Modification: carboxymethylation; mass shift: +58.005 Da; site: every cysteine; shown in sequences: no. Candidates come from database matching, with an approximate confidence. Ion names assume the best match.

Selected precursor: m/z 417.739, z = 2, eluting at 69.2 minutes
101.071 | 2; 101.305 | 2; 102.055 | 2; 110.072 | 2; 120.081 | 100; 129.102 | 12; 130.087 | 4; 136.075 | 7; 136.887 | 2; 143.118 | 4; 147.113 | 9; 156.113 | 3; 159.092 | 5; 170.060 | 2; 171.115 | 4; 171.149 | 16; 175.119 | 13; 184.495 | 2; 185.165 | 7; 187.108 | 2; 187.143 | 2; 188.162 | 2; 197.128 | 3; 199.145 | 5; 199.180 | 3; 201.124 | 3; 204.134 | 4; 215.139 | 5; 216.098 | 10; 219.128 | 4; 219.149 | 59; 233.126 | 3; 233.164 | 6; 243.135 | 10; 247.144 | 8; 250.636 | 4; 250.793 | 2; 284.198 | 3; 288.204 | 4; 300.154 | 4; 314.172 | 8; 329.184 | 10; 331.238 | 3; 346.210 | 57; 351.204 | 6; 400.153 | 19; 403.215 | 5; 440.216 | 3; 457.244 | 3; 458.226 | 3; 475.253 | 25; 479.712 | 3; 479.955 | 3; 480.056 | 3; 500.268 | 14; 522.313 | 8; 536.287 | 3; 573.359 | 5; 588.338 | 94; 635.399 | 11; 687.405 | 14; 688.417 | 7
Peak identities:
mz,ion
147.113,y1 +K
346.210,y3 +AQ
475.253,y4 +E
588.338,y5 +L
247.144,b2 +VF
129.102,y1-H2O
130.087,y1-NH3
329.184,y3-NH3
457.244,y4-H2O
458.226,y4-NH3
219.149,a2
215.139,LE-CO internal
243.135,LE internal
314.172,LEA internal
101.071,imm. Q
102.055,imm. E
120.081,imm. F
ID: VFLEAQK
Match probability: 80%
Measured neutral mass: 833.463 Da

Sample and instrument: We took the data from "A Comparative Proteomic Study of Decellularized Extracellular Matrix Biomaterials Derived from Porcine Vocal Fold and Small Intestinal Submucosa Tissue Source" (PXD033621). The material is from Sus scrofa. Vocal fold dECM made by NaCl lysis, nuclease and isopropanol washes, then cryomilling. Lysates run as a single stacking gel band, reduced with DTT, alkylated with iodoacetic acid, trypsin digested. Nano-LC C18 3 h gradient, Orbitrap Fusion, HCD top speed. Sample conditions: material: vocal fold; treatment: decellularized. Proteins were digested with trypsin. The mass spectrometer used for acquisition was Orbitrap Fusion.